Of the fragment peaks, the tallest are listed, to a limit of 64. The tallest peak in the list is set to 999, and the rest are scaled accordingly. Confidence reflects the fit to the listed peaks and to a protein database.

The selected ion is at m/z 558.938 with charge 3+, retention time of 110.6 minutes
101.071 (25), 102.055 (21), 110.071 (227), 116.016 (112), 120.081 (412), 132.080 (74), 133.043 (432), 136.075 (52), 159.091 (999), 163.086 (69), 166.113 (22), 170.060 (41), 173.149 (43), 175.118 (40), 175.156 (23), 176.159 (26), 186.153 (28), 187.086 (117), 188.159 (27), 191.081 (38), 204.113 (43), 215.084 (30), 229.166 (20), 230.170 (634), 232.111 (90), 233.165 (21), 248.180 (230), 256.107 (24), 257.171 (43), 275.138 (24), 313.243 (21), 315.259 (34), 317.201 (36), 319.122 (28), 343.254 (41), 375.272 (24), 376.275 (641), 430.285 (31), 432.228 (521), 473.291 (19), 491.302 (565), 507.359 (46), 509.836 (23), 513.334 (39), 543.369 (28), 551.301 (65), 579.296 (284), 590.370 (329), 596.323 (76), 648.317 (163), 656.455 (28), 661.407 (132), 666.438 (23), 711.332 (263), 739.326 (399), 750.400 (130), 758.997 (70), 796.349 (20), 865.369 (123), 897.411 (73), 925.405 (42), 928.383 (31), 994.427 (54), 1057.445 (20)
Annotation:
* 120.081 = immonium F
* 133.043 = immonium C(cam)
* 159.091 = immonium W
* 230.170 = cleaved tag
* 317.201 = b1
* 376.275 = y1
* 432.228 = b2
* 473.291 = y2-H2O
* 491.302 = y2
* 551.301 = a3
* 579.296 = b3
* 590.370 = y3
* 711.332 = a4
* 739.326 = b4
* 750.400 = y4
* 897.411 = a5
* 925.405 = b5
ID: (tmt)-SDFC(cam)WC(cam)VDK(tmt)
Estimated confidence: 99%
Calculated mass: 1673.7947 Da | Cleavages seen: 8 of 8 | Precursor neutral mass: 1673.792 Da | Residues the ladder does not order: none

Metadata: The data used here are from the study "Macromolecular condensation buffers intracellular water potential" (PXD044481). Source organism: Mus musculus. Sample details: material: primary lung fibroblasts; tmt channels: control, hypoosmotic, hyperosmotic, low temperature, high temperature (duplicates) mixed in one run. The digesting enzyme was trypsin. Mass spectrometer Q Exactive, fragmentation HCD.